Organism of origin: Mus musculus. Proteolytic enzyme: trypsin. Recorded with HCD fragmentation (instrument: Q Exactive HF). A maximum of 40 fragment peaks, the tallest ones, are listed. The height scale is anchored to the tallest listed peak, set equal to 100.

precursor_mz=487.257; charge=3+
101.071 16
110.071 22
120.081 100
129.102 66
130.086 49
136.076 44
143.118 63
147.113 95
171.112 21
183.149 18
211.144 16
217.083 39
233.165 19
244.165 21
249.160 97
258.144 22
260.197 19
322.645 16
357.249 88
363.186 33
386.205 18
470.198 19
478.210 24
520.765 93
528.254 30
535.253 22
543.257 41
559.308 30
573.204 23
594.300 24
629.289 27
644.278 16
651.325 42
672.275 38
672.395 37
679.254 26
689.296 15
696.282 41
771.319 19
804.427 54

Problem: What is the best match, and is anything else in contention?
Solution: QSDRCVVLSDPLK 0.99

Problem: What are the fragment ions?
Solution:
ion	m/z
y1	147.113
y3	357.249
y1-18	129.102
y1-17	130.086
b10-18^2	543.257
b6-17	672.275
y6	672.395
y5	559.308
b5-17	573.204
y2	260.197
b4-17	470.198
a1	101.071

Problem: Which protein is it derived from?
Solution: Trafficking protein particle complex subunit 10 (Trappc10, Q3TLI0), residues 158 to 170.